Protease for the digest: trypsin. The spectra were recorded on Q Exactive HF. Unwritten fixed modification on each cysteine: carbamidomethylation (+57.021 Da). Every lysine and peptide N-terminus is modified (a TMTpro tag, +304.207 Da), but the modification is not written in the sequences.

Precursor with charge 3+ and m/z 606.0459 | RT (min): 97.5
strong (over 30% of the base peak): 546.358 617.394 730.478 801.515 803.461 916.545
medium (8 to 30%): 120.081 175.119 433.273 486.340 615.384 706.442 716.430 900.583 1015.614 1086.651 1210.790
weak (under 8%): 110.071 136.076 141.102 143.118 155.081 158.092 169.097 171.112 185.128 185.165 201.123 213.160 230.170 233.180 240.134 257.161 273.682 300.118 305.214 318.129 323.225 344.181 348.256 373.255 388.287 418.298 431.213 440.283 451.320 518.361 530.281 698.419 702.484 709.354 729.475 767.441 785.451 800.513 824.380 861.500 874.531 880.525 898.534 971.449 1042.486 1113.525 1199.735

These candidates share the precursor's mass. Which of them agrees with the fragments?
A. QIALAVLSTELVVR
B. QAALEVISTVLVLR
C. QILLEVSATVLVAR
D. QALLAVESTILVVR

QIALAVLSTELVVR, listed as A.

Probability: 0.99
Assigned peaks:
y1 +R 175.119
y3 +VV 373.255
y4 +L 486.340
y5 +E 615.384
y6 +T 716.430
y7 +S 803.461
y8 +L 916.545
y9 +V 1015.614
y10 +A 1086.651
y11 +L 1199.735
b1 +Q 433.273
b2 +I 546.358
b3 +A 617.394
b4 +L 730.478
b5 +A 801.515
b6 +V 900.583
y1-NH3 158.092
y2-NH3 257.161
y6-H2O 698.419
y7-H2O 785.451
y8-H2O 898.534
a2 518.361
a4 702.484
int(AV-CO) 143.118
int(AV) 171.112
int(IA) 185.128
int(VL-CO) 185.165
int(LS) 201.123
int(VL) 213.160
int(STE-H2O) 300.118
int(STE) 318.129
int(TEL) 344.181
int(LSTE) 431.213
intact tag 305.214